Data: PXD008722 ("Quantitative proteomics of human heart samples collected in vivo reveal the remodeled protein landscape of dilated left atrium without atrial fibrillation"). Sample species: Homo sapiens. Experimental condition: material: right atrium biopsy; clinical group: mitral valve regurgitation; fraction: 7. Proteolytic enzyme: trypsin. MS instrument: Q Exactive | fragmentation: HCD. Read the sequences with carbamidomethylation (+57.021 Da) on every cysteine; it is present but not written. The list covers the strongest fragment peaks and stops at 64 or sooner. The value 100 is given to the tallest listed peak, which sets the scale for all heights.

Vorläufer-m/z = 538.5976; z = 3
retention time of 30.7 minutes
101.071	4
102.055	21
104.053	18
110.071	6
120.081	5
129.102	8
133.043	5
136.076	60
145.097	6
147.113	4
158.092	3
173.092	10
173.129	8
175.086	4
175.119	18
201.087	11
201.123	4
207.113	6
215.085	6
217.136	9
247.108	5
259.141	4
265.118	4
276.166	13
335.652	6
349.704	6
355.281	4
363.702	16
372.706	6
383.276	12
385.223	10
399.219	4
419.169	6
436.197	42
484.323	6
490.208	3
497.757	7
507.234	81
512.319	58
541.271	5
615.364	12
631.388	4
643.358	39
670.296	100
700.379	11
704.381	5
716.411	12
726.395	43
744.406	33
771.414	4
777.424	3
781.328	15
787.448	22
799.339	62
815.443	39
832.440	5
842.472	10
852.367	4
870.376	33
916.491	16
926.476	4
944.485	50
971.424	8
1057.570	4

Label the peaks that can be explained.
175.119 y1 +R, 276.166 y2 +T, 436.197 y3 +C, 507.234 y4 +A, 670.296 y5 +Y, 335.652 y5^2+, 799.339 y6 +E, 870.376 y7 +A, 971.424 y8 +T, 383.276 b3 +RLI, 512.319 b4 +E, 643.358 b5 +M, 744.406 b6 +T, 372.706 b6^2+, 815.443 b7 +A, 944.485 b8 +E, 158.092 y1-17, 259.141 y2-17, 419.169 y3-17, 490.208 y4-17, 781.328 y6-18, 852.367 y7-18, 726.395 b6-18, 363.702 b6-18^2+, 399.219 b7-18^2+, 926.476 b8-18, 355.281 a3, 484.323 a4, 615.364 a5, 716.411 a6, 787.448 a7, 916.491 a8, 145.097 internal-TA-28, 173.092 internal-TA, 201.087 internal-AE, 102.055 E immonium, 104.053 M immonium, 133.043 C(cam) immonium, 136.076 Y immonium

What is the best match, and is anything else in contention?
RLIEMTAEYACTR
Match probability: 99%
Other candidates: none found

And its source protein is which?
Complex I assembly factor ACAD9, mitochondrial (ACAD9, Q9H845), residues 317 to 329.

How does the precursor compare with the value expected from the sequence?
Error +0.5 ppm vs. calculated m/z 538.5973.